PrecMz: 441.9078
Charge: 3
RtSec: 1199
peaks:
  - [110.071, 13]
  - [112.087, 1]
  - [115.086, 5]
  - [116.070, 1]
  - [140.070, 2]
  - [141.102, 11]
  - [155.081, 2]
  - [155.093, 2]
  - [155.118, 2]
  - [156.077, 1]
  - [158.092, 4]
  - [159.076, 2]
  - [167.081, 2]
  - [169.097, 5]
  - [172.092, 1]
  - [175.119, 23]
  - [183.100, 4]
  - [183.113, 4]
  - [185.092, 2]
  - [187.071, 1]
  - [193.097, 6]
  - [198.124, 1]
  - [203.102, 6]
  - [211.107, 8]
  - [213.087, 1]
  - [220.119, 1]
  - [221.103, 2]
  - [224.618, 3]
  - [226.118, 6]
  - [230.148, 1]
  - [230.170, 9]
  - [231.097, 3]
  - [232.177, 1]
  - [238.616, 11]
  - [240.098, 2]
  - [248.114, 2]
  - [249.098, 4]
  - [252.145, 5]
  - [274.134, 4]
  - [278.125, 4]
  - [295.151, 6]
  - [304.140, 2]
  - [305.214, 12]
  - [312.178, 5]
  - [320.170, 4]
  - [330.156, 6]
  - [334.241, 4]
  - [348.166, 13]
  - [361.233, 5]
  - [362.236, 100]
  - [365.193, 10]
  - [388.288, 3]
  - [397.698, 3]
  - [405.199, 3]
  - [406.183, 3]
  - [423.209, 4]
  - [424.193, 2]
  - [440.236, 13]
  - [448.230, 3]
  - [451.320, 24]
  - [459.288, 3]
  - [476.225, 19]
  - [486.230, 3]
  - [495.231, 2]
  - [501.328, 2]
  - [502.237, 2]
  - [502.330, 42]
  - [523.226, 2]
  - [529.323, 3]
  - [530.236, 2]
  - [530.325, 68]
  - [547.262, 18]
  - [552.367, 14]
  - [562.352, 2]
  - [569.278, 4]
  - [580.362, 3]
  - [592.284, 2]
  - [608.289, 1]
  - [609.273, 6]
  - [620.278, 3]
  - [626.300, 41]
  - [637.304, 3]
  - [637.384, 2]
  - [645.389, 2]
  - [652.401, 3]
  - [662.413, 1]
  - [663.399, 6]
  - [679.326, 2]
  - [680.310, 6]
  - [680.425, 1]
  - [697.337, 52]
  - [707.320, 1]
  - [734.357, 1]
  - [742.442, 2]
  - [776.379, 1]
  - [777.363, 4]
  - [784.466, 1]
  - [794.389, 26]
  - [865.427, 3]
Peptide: [+304.2071]-GPAPAGEQHR (confidence 99%)
Modifications: a TMTpro tag on the N-terminus
Formula: C50[13C]7H91N17[15N]2O17
Error: -0.0 ppm
Matched intensity: 63%
Bonds covered: 9 of 9
Source protein: Nucleolar protein 6 (Nol6, Q8R5K4)
Location: 13-22
Residues whose order the peaks leave open: none
Interpreted peaks: immonium H at 110.071, immonium R-NH3 at 112.087, internal PA-CO at 141.102, y1-NH3 at 158.092, internal GE-CO at 159.076, internal PA at 169.097, y1 at 175.119, internal GE at 187.071, internal PAG at 226.118, y2-NH3 at 295.151, intact tag at 305.214, y2 at 312.178, a1 at 334.241, b1 at 362.236, y7++ at 397.698, y3-NH3 at 423.209, y3 at 440.236, b2 at 459.288, a3 at 502.330, b3 at 530.325, y4 at 569.278, y5-H2O at 608.289, y5-NH3 at 609.273, internal PAGEQH at 620.278, y5 at 626.300, y6-H2O at 679.326, y6-NH3 at 680.310, y6 at 697.337, y7-H2O at 776.379, y7-NH3 at 777.363, y7 at 794.389, y8 at 865.427

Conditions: Organism(s): Mus musculus. Sample details: material: chondrocytes; extract: total protein (unenriched); fraction: 04. The proteins had been digested by trypsin. Which instrument? Orbitrap Fusion Lumos.